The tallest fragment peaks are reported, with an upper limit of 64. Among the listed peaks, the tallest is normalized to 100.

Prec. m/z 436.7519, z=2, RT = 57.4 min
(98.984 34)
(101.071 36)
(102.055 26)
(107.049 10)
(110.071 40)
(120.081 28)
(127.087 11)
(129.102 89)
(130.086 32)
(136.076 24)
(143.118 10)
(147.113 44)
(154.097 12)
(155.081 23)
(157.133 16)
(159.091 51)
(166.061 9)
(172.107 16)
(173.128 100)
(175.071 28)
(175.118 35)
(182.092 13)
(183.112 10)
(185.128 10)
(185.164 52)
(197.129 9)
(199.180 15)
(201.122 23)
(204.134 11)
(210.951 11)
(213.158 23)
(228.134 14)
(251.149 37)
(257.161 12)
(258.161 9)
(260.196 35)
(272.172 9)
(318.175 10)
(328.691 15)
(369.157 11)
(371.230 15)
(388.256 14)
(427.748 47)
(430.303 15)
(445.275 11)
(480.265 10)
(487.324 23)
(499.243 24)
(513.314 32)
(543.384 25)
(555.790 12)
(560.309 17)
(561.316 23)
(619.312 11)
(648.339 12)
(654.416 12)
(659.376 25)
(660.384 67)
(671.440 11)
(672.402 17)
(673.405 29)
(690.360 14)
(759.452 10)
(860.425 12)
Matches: {"QAWVQLK": "very strong, 99%"}
Precursor error: -2.7 ppm
Explained intensity: 32%
Backbone bonds with an ion: 5 of 6
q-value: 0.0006
Peaks accounted for:
ion	m/z
y1 +K	147.113
y2 +L	260.196
y3 +Q	388.256
y4 +V	487.324
y5 +W	673.405
y1-H2O	129.102
y1-NH3	130.086
y3-NH3	371.230
y5-NH3++	328.691
b2-H2O	182.092
b3-NH3	369.157
a1	101.071
a2	172.107
prec-H2O++	427.748
immonium W	159.091

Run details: Sample species: Cricetulus griseus. Sample details: strain: CHO-K1 (monoclonal antibody producing); material: cells; medium: SFM-II; treatment: 37 °C (no shift). Protein cleavage by trypsin. For these measurements the instrument was Orbitrap Eclipse and fragmentation was done by HCD.